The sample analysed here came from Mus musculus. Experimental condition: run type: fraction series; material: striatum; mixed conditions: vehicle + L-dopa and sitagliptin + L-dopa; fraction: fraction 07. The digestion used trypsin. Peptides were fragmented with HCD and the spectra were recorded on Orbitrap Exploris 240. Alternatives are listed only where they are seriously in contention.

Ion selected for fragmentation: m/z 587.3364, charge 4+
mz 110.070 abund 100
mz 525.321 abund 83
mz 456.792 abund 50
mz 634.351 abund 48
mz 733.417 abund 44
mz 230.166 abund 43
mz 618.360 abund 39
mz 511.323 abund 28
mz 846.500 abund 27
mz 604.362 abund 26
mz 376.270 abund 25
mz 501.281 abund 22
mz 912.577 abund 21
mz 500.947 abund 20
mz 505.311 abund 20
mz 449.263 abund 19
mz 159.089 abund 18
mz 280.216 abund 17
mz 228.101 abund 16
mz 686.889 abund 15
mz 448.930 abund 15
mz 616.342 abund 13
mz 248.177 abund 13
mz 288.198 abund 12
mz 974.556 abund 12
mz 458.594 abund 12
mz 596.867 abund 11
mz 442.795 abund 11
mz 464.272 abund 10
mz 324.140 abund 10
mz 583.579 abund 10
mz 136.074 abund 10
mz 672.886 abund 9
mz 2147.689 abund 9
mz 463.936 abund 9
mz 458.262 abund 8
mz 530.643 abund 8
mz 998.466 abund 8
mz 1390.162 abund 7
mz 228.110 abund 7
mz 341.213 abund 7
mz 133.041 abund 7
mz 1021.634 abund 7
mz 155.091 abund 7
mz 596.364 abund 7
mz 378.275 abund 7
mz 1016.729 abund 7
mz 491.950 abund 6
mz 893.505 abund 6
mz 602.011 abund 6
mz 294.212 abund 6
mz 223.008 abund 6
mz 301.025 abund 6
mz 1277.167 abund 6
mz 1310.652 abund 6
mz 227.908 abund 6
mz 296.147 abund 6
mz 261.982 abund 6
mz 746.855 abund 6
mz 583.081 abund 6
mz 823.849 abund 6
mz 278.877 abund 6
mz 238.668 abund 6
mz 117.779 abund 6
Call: [TMT6plex]-K[TMT6plex]PVEHWHQLVEEK[TMT6plex]
Conf.: 99%
Monoisotopic mass: 2345.3464 Da
Precursor mass error: -12.7 ppm
Intensity explained: 63%
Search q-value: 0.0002
Protein: Synaptotagmin-3 (Syt3, O35681)
Protein positions: 556-568
Observed mass: 2345.316 Da
Stretches of unproven order: P2-E4
Fragment ions:
mz 110.070 abund 100 H immonium
mz 525.321 abund 83 b(5)(2+)
mz 456.792 abund 50 b(4)(2+)
mz 634.351 abund 48 y(3)
mz 733.417 abund 44 y(4)
mz 230.166 abund 43 tag ion
mz 618.360 abund 39 b(6)(2+)
mz 511.323 abund 28 none
mz 846.500 abund 27 y(5)
mz 604.362 abund 26 none
mz 376.270 abund 25 y(1)
mz 501.281 abund 22 b(8)(3+) M+1
mz 912.577 abund 21 b(4)
mz 500.947 abund 20 b(8)(3+)
mz 505.311 abund 20 y(2)
mz 449.263 abund 19 none
mz 159.089 abund 18 W immonium
mz 280.216 abund 17 none
mz 228.101 abund 16 none
mz 686.889 abund 15 b(7)(2+)
mz 448.930 abund 15 none
mz 616.342 abund 13 y(3)-H2O
mz 248.177 abund 13 none
mz 288.198 abund 12 none
mz 974.556 abund 12 y(6)
mz 458.594 abund 12 b(7)(3+) M+1
mz 596.867 abund 11 none
mz 442.795 abund 11 none
mz 464.272 abund 10 none
mz 324.140 abund 10 internal HW
mz 583.579 abund 10 none
mz 136.074 abund 10 none
mz 672.886 abund 9 none
mz 2147.689 abund 9 none
mz 463.936 abund 9 none
mz 458.262 abund 8 b(7)(3+)
mz 530.643 abund 8 none
mz 998.466 abund 8 none
mz 1390.162 abund 7 none
mz 228.110 abund 7 none
mz 341.213 abund 7 internal QLV
mz 133.041 abund 7 none
mz 1021.634 abund 7 none
mz 155.091 abund 7 none
mz 596.364 abund 7 none
mz 378.275 abund 7 none
mz 1016.729 abund 7 none
mz 491.950 abund 6 none
mz 893.505 abund 6 none
mz 602.011 abund 6 none
mz 294.212 abund 6 b(1)(2+)
mz 223.008 abund 6 none
mz 301.025 abund 6 none
mz 1277.167 abund 6 none
mz 1310.652 abund 6 none
mz 227.908 abund 6 none
mz 296.147 abund 6 internal HW-CO
mz 261.982 abund 6 none
mz 746.855 abund 6 none
mz 583.081 abund 6 prec-NH3(4+)
mz 823.849 abund 6 none
mz 278.877 abund 6 none
mz 238.668 abund 6 none
mz 117.779 abund 6 none